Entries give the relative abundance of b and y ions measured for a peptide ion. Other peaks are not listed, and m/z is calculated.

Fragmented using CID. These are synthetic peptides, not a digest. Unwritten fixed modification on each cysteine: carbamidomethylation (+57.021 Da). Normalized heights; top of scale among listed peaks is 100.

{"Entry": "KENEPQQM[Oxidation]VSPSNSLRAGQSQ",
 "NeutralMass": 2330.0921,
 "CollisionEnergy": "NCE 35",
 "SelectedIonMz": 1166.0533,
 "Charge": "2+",
 "data": [[1231.603, 100, "y12"], [1144.571, 98, "y11"], [1830.876, 34, "y17"], [1093.019, 29, "b20 2+"], [1330.671, 28, "y13"], [915.942, 27, "y17 2+"], [1100.504, 21, "b9"], [1049.503, 21, "b19 2+"], [846.443, 19, "y8"], [1037.484, 19, "y19 2+"], [646.327, 17, "y6"], [1102.006, 17, "y20 2+"], [1187.536, 17, "b10"], [501.230, 15, "b4"], [1477.706, 14, "y14"], [854.400, 13, "b7"], [921.444, 11, "b16 2+"], [960.486, 11, "y9"], [726.342, 10, "b6"], [1047.518, 9, "y10"], [759.411, 9, "y7"], [985.473, 8, "b18 2+"], [1001.436, 8, "b8"], [1605.765, 7, "y15"], [1485.664, 5, "b13"], [956.963, 4, "b17 2+"], [1685.780, 4, "b15"], [980.463, 3, "y18 2+"], [743.336, 3, "b13 2+"], [1371.621, 3, "b12"], [490.226, 2, "y5"], [1841.881, 2, "b16"], [1959.919, 2, "y18"], [843.394, 2, "b15 2+"], [1572.696, 2, "b14"], [1733.823, 2, "y16"], [867.415, 1, "y16 2+"], [803.386, 1, "y15 2+"], [594.272, 1, "b10 2+"], [372.188, 1, "b3"], [598.283, 1, "b5"], [1284.589, 1, "b11"], [786.852, 1, "b14 2+"], [419.188, 1, "y4"], [616.305, 1, "y12 2+"], [1969.940, 1, "b18"], [1912.918, 1, "b17"], [362.167, 1, "y3"], [739.357, 1, "y14 2+"], [686.314, 1, "b12 2+"], [524.263, 1, "y10 2+"]]}

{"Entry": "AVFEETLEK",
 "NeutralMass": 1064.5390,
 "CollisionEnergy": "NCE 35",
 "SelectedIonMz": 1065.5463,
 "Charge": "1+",
 "data": [[490.287, 100, "y4"], [895.441, 96, "y7"], [677.314, 67, "b6"], [619.330, 65, "y5"], [790.398, 52, "b7"], [919.441, 48, "b8"], [748.372, 43, "y6"], [576.266, 28, "b5"], [389.239, 26, "y3"], [447.224, 17, "b4"], [994.509, 5, "y8"], [318.181, 2, "b3"]]}

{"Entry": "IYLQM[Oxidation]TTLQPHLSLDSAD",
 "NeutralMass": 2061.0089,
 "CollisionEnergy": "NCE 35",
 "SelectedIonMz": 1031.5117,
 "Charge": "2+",
 "data": [[954.453, 100, "y9"], [1108.571, 42, "b9"], [1082.511, 26, "y10"], [980.512, 20, "b8"], [893.438, 16, "y16 2+"], [964.993, 16, "b17 2+"], [1296.643, 14, "y12"], [1397.691, 14, "y13"], [1195.595, 12, "y11"], [1544.726, 9, "y14"], [857.400, 9, "y8"], [867.428, 7, "b7"], [885.958, 6, "b15 2+"], [929.474, 6, "b16 2+"], [836.896, 6, "y15 2+"], [1455.766, 5, "b12"], [766.380, 4, "b6"], [1655.883, 3, "b14"], [665.333, 3, "b5"], [974.970, 3, "y17 2+"], [1542.798, 2, "b13"], [828.445, 2, "b14 2+"], [607.257, 2, "y6"], [518.297, 2, "b4"], [1672.785, 2, "y15"], [720.341, 2, "y7"], [728.387, 1, "b12 2+"], [1785.869, 1, "y16"], [1205.623, 1, "b10"], [1342.682, 1, "b11"], [699.349, 1, "y13 2+"], [520.225, 1, "y5"], [407.141, 1, "y4"], [671.845, 1, "b11 2+"], [648.825, 1, "y12 2+"], [390.239, 1, "b3"], [1770.909, 1, "b15"], [598.301, 1, "y11 2+"], [541.759, 1, "y10 2+"]]}

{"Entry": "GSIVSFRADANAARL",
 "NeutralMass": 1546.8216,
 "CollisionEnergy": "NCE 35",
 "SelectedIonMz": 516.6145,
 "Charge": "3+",
 "data": [[596.315, 100, "y11 2+"], [645.849, 79, "y12 2+"], [552.799, 30, "y10 2+"], [357.213, 18, "b4"], [702.391, 14, "y13 2+"], [544.320, 12, "y5"], [258.145, 11, "b3"], [359.240, 11, "y3"], [502.762, 10, "b10 2+"], [595.302, 10, "b12 2+"], [444.245, 7, "b5"], [430.277, 6, "y4"], [479.265, 6, "y9 2+"], [708.871, 5, "b14 2+"], [467.243, 5, "b9 2+"], [615.357, 4, "y6"], [559.783, 4, "b11 2+"], [374.211, 2, "b7 2+"], [801.421, 2, "y8"], [730.384, 2, "y7"], [401.214, 2, "y8 2+"], [272.664, 1, "y5 2+"], [409.730, 1, "b8 2+"], [365.696, 1, "y7 2+"], [308.182, 1, "y6 2+"], [933.479, 1, "b9"], [591.314, 1, "b6"], [747.415, 1, "b7"], [288.203, 1, "y2"], [1004.516, 1, "b10"], [818.452, 1, "b8"], [630.820, 1, "b13 2+"], [745.907, 1, "y14 2+"], [1118.559, 1, "b11"], [957.522, 1, "y9"]]}

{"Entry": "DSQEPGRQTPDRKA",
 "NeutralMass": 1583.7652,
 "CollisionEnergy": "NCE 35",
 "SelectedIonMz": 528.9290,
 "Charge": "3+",
 "data": [[563.310, 100, "y10 2+"], [627.831, 57, "y11 2+"], [586.331, 21, "y5"], [691.860, 14, "y12 2+"], [460.167, 14, "b4"], [514.783, 14, "y9 2+"], [385.675, 12, "b7 2+"], [449.704, 12, "b8 2+"], [548.755, 9, "b10 2+"], [374.251, 8, "y3"], [606.268, 8, "b11 2+"], [489.278, 7, "y4"], [748.366, 7, "b13 2+"], [815.437, 6, "y7"], [218.150, 5, "y2"], [557.220, 3, "b5"], [684.319, 3, "b12 2+"], [614.242, 3, "b6"], [1211.529, 2, "b11"], [344.193, 1, "y6 2+"], [293.669, 1, "y5 2+"], [898.401, 1, "b8"]]}

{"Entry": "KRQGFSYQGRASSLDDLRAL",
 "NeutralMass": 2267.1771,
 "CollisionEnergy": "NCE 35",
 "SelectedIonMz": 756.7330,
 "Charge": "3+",
 "data": [[898.937, 100, "b16 2+"], [472.324, 46, "y4"], [841.424, 21, "b15 2+"], [899.958, 18, "y16 2+"], [587.351, 8, "y5"], [928.469, 5, "y17 2+"], [992.498, 4, "y18 2+"], [683.852, 4, "b12 2+"], [359.240, 3, "y3"], [989.526, 3, "y9"], [1070.548, 2, "y19 2+"], [1060.563, 2, "y10"], [702.378, 2, "y6"], [604.818, 2, "b10 2+"], [955.479, 2, "b17 2+"], [704.384, 1, "b6"], [826.424, 1, "y15 2+"], [995.506, 1, "b8"], [637.347, 1, "y12 2+"], [701.376, 1, "y13 2+"], [902.494, 1, "y8"], [867.447, 1, "b7"], [783.910, 1, "b14 2+"], [285.203, 1, "b2"], [815.462, 1, "y7"], [617.352, 1, "b5"], [640.336, 1, "b11 2+"], [727.368, 1, "b13 2+"], [1052.527, 1, "b9"], [782.908, 1, "y14 2+"], [413.262, 1, "b3"], [408.235, 1, "y7 2+"], [498.257, 1, "b8 2+"], [1651.840, 1, "y15"], [495.267, 1, "y9 2+"], [470.283, 1, "b4"], [352.696, 1, "b6 2+"], [434.227, 1, "b7 2+"], [608.836, 1, "y11 2+"], [1366.698, 1, "b12"], [294.179, 1, "y5 2+"], [451.751, 1, "y8 2+"], [309.180, 1, "b5 2+"], [1033.530, 1, "b18 2+"], [1208.628, 1, "b10"]]}